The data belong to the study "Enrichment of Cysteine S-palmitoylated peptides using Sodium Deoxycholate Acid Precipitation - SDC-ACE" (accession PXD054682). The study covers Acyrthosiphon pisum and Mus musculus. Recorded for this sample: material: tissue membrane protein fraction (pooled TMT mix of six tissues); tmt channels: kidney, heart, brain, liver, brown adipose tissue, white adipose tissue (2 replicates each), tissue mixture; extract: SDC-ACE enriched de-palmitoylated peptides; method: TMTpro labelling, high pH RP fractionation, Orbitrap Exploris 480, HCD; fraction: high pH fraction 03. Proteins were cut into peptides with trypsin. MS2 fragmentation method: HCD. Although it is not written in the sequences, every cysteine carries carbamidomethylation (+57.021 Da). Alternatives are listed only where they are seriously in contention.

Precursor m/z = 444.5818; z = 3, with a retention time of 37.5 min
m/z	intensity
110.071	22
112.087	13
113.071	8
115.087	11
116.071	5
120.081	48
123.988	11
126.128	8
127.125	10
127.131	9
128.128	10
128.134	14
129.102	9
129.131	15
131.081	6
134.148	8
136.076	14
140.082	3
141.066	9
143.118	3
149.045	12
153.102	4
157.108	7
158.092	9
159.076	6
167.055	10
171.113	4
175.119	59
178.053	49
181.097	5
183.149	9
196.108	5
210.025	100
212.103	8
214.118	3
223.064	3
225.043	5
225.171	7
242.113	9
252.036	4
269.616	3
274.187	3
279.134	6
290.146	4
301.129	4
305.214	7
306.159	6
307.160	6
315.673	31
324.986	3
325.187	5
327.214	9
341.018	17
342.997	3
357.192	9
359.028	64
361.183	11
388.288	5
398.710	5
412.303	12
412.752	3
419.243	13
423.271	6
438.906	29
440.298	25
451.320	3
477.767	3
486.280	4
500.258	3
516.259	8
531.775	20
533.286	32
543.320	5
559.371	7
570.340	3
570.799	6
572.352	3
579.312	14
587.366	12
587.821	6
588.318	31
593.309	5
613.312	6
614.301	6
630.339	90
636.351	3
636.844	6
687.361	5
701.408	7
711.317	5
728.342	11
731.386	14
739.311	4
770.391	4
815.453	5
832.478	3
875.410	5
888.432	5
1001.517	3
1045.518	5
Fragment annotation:
175.119  y_1
290.146  y_2
361.183  y_3
181.097  y_3 2+
531.775  y_9 2+
588.318  y_10 2+
327.214  b_3
440.298  b_4
587.366  b_5
701.408  b_6
815.453  b_7
486.280  b_8 2+
579.312  b_10 2+
157.108  y_1-H2O
158.092  y_1-NH3
500.258  y_4-NH3
613.312  y_5-H2O
614.301  y_5-NH3
307.160  y_5-H2O 2+
728.342  y_6-NH3
875.410  y_7-NH3
1045.518  y_9-NH3
423.271  b_4-NH3
570.340  b_5-NH3
477.767  b_8-NH3 2+
570.799  b_10-NH3 2+
412.303  a_4
559.371  a_5
438.906  parent-NH3 3+
112.087  imm. R-NH3
120.081  imm. F
Peptide: RIGLFNNRADR [0.99]
Formula: C56H94N22O16 | Calculated monoisotopic mass: 1330.7218 Da | Mass error: +1.3 ppm | Bond coverage: 10 of 10 | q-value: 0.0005 | Protein's organism: Mus musculus | Precursor neutral mass: 1330.724 Da | Residues the ladder does not order: none